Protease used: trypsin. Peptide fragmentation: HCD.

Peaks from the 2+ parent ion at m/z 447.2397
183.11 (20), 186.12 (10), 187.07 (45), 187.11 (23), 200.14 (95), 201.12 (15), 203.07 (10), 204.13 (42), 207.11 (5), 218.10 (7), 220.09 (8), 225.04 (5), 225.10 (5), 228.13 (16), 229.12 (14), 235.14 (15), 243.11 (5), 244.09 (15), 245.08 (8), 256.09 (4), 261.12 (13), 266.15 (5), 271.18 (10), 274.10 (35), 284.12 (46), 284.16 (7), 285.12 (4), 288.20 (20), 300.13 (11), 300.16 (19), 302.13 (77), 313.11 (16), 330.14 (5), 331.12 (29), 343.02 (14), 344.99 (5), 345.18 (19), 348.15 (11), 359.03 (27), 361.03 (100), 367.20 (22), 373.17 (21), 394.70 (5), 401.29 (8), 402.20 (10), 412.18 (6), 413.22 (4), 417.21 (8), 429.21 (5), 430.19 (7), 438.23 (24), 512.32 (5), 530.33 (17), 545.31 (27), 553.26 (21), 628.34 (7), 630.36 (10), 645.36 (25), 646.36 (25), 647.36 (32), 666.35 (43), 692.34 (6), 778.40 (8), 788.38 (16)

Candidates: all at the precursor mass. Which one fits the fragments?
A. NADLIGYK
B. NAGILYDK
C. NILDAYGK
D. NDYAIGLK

Candidate C: NILDAYGK.

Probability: 99%
Ions assigned: 204.13 = y2, 367.20 = y3, 438.23 = y4, 553.26 = y5, 666.35 = y6, 228.13 = b2, 186.12 = y2-H2O, 187.11 = y2-NH3, 200.14 = a2, 300.16 = int. LDA